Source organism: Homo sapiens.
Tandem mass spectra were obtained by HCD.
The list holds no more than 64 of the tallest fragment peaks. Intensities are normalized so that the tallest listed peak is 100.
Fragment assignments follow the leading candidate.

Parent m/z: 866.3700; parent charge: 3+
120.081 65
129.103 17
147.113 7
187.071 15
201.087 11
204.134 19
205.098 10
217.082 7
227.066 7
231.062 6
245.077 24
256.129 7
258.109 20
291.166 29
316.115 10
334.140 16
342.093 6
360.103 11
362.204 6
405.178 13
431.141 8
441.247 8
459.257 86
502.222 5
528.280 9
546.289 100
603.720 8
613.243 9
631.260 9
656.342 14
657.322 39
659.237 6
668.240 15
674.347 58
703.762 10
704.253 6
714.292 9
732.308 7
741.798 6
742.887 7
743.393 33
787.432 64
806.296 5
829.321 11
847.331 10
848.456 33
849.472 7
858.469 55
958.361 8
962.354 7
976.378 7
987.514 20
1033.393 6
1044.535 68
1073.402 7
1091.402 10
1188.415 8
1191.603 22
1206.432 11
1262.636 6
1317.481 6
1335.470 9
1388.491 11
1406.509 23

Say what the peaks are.
147.113 is y1 +K; 204.134 is y2 +G; 291.166 is y3 +S; 362.204 is y4 +A; 459.257 is y5 +P; 546.289 is y6 +S; 674.347 is y7 +Q; 787.432 is y8 +L; 858.469 is y9 +A; 987.514 is y10 +E; 1044.535 is y11 +G; 1191.603 is y12 +F; 1262.636 is y13 +A; 245.077 is b2 +ED; 631.260 is b5 +EKE; 732.308 is b6 +T; 847.331 is b7 +D; 976.378 is b8 +E; 1091.402 is b9 +D; 1206.432 is b10 +D; 603.720 is b10++; 1335.470 is b11 +E; 668.240 is b11++; 1406.509 is b12 +A; 703.762 is b12++; 129.103 is y1-H2O; 441.247 is y5-H2O; 528.280 is y6-H2O; 656.342 is y7-H2O; 657.322 is y7-NH3; 227.066 is b2-H2O; 613.243 is b5-H2O; 714.292 is b6-H2O; 829.321 is b7-H2O; 958.361 is b8-H2O; 1188.415 is b10-H2O; 659.237 is b11-H2O++; 1388.491 is b12-H2O; 217.082 is a2; 187.071 is int GE; 201.087 is int EA; 205.098 is int FG; 231.062 is int DD; 256.129 is int SPA; 258.109 is int GEA; 316.115 is int DEA; 334.140 is int FGE; 342.093 is int DED-H2O; 360.103 is int DED; 405.178 is int EAFG; 431.141 is int DDEA; 120.081 is Imm-F

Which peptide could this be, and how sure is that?
* EDEKETDEDDEAFGEALQSPASGK (firm)

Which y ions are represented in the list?
y1, y2, y3, y4, y5, y6, y7, y8, y9, y10, y11, y12 and y13.

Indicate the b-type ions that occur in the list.
b2, b5, b6, b7, b8, b9, b10, b11 and b12.